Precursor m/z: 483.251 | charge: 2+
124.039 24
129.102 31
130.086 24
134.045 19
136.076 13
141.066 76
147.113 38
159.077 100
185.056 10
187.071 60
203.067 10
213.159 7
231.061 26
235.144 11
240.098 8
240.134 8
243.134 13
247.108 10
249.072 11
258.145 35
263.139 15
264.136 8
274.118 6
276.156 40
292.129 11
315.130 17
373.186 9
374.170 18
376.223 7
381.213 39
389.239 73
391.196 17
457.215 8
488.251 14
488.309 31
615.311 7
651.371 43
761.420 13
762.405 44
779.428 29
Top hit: GEQYVLEK, 99%
Elemental formula: C43H68N10O15
Share of listed intensity explained: 73%
Backbone bonds with an ion: 6 of 7
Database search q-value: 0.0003
Observed mass: 964.487 Da
Order taken from the database: G1-E2
Labelled peaks:
a2	159.08
y3	389.24
b2	187.07
y6-NH3	762.41
y5	651.37
y2	276.16
y6-H2O(2+)	381.21
y1	147.11
y2-H2O	258.15
y1-H2O	129.10
y4	488.31
y6	779.43
y1-NH3	130.09
internal QYV	391.20
b3	315.13
internal YV	263.14
Y immonium	136.08
internal LE	243.13
y6-H2O	761.42
internal QY	292.13
internal YV-CO	235.14
internal QY-CO	264.14
internal VL	213.16
internal YVL	376.22

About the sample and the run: The sample is from Bos taurus. Experimental condition: material: lens cortex (laser capture microdissected). The digesting enzyme was trypsin. Run on Q Exactive Plus, fragmented with HCD.